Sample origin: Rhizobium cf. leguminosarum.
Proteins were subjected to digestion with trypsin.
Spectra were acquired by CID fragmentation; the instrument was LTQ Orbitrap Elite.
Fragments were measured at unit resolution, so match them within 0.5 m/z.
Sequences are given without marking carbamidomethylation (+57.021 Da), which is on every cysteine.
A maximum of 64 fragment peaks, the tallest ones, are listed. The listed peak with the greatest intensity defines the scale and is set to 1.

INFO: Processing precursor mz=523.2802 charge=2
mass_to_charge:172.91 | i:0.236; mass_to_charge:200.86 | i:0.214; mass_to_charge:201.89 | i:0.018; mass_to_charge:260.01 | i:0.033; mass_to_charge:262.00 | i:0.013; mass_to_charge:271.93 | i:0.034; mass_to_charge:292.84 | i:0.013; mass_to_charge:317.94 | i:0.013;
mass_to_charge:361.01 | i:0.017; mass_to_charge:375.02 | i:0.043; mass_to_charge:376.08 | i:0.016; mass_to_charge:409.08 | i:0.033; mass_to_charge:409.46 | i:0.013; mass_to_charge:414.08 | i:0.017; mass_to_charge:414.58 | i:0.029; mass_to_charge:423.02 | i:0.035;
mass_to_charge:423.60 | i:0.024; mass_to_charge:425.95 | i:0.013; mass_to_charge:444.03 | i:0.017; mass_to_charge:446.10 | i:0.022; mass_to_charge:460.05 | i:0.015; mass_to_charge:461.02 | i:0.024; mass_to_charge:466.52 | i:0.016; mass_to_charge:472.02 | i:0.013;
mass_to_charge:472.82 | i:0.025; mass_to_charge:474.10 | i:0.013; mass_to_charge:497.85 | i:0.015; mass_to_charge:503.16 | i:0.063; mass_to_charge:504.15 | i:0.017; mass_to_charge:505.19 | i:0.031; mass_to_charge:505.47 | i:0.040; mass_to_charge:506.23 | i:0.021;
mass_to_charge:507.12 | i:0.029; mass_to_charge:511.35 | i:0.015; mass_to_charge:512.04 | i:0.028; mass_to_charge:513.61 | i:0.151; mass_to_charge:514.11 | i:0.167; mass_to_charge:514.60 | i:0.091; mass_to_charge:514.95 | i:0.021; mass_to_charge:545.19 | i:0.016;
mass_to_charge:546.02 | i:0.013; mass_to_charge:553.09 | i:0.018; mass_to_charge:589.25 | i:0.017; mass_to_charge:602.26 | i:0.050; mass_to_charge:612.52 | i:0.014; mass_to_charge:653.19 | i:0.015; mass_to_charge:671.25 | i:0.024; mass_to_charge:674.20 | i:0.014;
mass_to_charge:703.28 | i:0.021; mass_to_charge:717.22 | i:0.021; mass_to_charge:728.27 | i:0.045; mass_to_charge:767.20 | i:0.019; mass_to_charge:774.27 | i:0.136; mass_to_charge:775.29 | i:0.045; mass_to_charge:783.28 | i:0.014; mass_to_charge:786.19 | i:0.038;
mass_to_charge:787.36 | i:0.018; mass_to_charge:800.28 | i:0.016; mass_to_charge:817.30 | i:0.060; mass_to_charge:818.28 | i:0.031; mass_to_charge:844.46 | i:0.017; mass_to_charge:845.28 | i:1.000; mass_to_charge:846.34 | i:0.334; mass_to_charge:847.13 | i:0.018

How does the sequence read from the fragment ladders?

Taking the precursor at m/z 523.2802 with its charge of 2+, we get a neutral mass of 1044.546 Da.

y series, read from the C-terminus, starting from water plus a proton (19.018):
y2 260.01: +240.99 = tentatively K/Q + L/I, order unknown
y3 375.02: +115.01 = D
y4 446.10: +71.08 = A
y5 503.16: +57.06 = G
y6 602.26: +99.10 = V
y7 717.22: +114.96 = D
y8 774.27: +57.05 = G
y9 845.28: +71.01 = A
Mass difference, last y ion to MH+: 200.27 = tentatively A + E, or L/I + S, or T + V, order unknown

From a start of one proton (1.007), the b ions read from the N-terminal end:
b2 200.86: +199.85 = tentatively A + E, or L/I + S, or T + V, order unknown
b3 271.93: +71.07 = A
b ion 671.25: +399.32 = a gap, not read here
b ion 786.19: +114.94 = D
Last b ion to MH+ minus water: 241.35 = tentatively K/Q + L/I, order unknown

Sequence with mass gaps: [gap 199.85]AGDVGAD[gap 240.99].

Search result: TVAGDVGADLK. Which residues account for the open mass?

199.85: TV, 200.116 by calculation
240.99: LK, 241.179 by calculation
Whole peptide: calculated 1044.545 Da, measured 1044.546.

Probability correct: 0.99
Matched peaks: y2 = 260.01 | y3 = 375.02 | y4 = 446.10 | y5 = 503.16 | y6 = 602.26 | y7 = 717.22 | y8 = 774.27 | y9 = 845.28 | y9++ = 423.02 | b2 = 200.86 | b3 = 271.93 | b8 = 671.25 | b9 = 786.19 | a2 = 172.91 | p-H2O++ = 514.11 | y3 13C = 376.08 | y5 13C = 504.15 | y8 13C = 775.29 | b9 13C = 787.36 | y9 13C = 846.34